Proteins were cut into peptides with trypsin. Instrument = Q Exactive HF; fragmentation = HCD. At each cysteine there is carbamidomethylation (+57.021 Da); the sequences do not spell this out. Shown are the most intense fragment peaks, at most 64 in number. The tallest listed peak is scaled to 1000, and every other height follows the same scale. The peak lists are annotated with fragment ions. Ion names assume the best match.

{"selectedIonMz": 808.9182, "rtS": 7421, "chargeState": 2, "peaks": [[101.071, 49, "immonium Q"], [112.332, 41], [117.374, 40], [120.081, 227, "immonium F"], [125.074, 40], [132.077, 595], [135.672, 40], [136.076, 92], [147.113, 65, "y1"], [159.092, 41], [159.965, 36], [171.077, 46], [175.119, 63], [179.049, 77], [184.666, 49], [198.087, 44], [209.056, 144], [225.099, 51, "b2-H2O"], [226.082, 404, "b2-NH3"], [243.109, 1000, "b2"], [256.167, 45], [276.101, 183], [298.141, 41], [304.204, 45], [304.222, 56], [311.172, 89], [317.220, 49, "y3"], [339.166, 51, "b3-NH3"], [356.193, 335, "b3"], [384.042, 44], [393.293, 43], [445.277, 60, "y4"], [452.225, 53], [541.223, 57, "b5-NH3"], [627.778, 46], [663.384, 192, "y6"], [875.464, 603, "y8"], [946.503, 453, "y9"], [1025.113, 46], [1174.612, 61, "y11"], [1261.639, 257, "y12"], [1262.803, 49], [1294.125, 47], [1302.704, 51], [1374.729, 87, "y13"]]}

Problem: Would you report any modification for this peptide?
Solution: No modification to report.

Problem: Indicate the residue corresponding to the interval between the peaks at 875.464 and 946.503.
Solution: The separation is 71.039, consistent with alanine (A) at residue mass 71.037.

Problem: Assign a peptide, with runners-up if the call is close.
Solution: NQISDIAPDAFQGLK, firm

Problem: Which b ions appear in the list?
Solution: b2 and b3.

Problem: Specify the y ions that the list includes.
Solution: y1, y3, y4, y6, y8, y9, y11, y12 and y13.